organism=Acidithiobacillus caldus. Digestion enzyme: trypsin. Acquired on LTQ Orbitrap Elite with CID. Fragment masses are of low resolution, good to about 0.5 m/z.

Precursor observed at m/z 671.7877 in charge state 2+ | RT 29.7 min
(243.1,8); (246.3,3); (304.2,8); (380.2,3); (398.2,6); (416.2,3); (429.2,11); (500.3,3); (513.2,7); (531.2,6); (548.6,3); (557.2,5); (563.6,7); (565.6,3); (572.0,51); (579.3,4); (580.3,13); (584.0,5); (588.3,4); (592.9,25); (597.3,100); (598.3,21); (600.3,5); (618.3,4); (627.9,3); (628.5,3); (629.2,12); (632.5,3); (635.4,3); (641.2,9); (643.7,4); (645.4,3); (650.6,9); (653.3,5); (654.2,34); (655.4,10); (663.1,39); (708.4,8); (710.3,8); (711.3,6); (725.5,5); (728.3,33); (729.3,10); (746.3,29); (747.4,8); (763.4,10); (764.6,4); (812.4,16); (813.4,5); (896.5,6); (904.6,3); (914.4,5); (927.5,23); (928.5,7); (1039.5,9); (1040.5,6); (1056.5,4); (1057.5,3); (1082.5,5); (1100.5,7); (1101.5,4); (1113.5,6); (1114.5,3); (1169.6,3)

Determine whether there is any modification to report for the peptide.
The answer is no.

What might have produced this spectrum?
GTAGEDSQPAWSH, 99%

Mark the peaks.
597.3 y5, 663.1 precursor-H2O++, 728.3 b8-H2O, 746.3 b8, 592.9 y11++, 927.5 y8, 598.3 y5 13C, 812.4 y7, 429.2 y3, 1039.5 y9-NH3, 708.4 y6-NH3, 243.1 y2, 747.4 b8 13C, 928.5 y8 13C, 513.2 b6-H2O, 1100.5 b11, 398.2 b5-H2O, 1040.5 y9-NH3 13C, 531.2 b6, 1113.5 y10, 896.5 b10-H2O, 600.3 b7-H2O, 1082.5 b11-H2O, 914.4 b10, 725.5 y6, 813.4 y7 13C, 557.2 y10++, 1056.5 y9, 579.3 y5-H2O, 618.3 b7, 1101.5 b11 13C, 500.3 y4, 416.2 b5, 1057.5 y9 13C, 1114.5 y10 13C, 1169.6 b12-H2O

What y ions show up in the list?
y2, y3, y4, y5, y6, y7, y8, y9, y10 and y11.